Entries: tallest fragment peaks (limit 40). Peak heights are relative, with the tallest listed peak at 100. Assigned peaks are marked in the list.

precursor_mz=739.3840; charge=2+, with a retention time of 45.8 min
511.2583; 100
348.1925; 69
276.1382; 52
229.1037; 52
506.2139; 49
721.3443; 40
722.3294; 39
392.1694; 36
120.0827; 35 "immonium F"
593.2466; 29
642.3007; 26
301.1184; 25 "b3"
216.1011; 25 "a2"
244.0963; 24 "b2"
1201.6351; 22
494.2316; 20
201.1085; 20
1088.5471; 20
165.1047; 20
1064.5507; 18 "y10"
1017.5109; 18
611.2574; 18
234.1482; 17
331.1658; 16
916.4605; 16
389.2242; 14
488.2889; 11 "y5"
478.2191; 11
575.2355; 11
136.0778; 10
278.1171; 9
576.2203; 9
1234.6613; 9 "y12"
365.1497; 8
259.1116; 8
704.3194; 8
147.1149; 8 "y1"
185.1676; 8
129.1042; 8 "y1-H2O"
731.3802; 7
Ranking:
1. [Carbamidomethyl]-DAGITNDFVGGQVK (30%)
Measured neutral mass: 1476.753 Da

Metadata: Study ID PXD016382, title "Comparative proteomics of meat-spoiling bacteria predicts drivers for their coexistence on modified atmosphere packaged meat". Recorded for this sample: material: bacterial cells; medium: meat simulation medium; time: exponential growth phase. Protease: trypsin. Acquired on Q Exactive HF-X with HCD.